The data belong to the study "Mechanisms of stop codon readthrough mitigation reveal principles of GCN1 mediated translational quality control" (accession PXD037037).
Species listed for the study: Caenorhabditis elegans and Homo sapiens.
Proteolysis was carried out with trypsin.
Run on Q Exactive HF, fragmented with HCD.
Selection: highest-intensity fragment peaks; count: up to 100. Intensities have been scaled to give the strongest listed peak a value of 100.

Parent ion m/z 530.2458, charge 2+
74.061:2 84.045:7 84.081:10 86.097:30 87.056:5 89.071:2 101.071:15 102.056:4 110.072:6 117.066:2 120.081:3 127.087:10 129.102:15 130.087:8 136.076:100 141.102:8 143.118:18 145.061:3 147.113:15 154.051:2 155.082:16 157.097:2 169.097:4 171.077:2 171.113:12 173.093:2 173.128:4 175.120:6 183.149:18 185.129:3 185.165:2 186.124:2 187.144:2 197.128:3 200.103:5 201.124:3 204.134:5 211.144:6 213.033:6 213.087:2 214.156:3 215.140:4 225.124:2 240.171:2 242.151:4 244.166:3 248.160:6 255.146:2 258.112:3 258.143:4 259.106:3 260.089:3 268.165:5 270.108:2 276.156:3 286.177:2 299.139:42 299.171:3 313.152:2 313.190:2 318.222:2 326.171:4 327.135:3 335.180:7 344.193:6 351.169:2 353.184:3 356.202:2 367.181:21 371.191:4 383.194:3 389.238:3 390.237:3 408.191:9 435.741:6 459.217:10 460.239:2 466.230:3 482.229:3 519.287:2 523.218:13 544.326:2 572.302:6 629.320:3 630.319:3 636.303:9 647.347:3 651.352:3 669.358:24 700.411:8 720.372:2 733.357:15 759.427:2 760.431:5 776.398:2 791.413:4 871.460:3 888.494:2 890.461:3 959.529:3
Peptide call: YYPLDGM(ox)GK
P(correct): 99%
PTMs: oxidation on M7 | Elemental formula: C48H70N10O15S | Share of listed intensity explained: 52% | Backbone bonds with an ion: 7 of 8 | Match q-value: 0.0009 | Measured neutral mass: 1058.477 Da
Assigned peaks: 147.113 (y1), 204.134 (y2), 351.169 (y3), 408.191 (y4), 523.218 (y5), 636.303 (y6), 733.357 (y7), 367.181 (y7++), 327.135 (b2), 129.102 (y1-H2O), 130.087 (y1-NH3), 186.124 (y2-H2O), 344.193 (y4-CH4SO), 459.217 (y5-CH4SO), 572.302 (y6-CH4SO), 669.358 (y7-CH4SO), 335.180 (y7-CH4SO++), 299.139 (a2), 326.171 (int. PLD), 383.194 (int. PLDG), 84.081 (Imm-K-NH3), 86.097 (Imm-L/I), 136.076 (Imm-Y)